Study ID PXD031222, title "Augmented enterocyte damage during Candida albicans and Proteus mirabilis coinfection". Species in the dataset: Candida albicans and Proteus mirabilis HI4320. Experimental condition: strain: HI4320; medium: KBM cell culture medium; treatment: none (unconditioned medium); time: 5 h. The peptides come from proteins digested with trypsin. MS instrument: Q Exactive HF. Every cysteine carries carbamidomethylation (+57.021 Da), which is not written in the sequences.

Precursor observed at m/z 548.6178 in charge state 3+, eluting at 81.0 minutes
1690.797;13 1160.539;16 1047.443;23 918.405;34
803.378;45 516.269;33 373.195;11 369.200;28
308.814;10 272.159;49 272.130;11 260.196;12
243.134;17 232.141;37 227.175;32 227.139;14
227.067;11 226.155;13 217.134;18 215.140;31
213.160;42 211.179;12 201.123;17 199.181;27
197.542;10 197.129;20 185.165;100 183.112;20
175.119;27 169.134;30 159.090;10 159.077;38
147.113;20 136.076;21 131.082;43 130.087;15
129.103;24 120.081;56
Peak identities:
- y_1 +R, 175.119
- y_2 +G, 232.141
- y_3 +H, 369.200
- y_4 +F, 516.269
- y_7 +GTE, 803.378
- y_8 +D, 918.405
- y_9 +E, 1047.443
- y_10 +L, 1160.539
- b_2 +SA, 159.077
- b_3 +I, 272.159
- a_2, 131.082
- int. LV-28, 185.165
- int. IL-28, 199.181
- int. LV, 213.160
- int. LE-28, 215.140
- int. IL, 227.175
- int. LE, 243.134
- imm(F), 120.081
Proposed sequence: SAILVLEDGTEFHGR
Est. probability: 0.99
Modifications: none; Theoretical neutral mass: 1642.8315 Da; Precursor error: +0.1 ppm; Explained intensity: 69%; Bonds covered: 10 of 14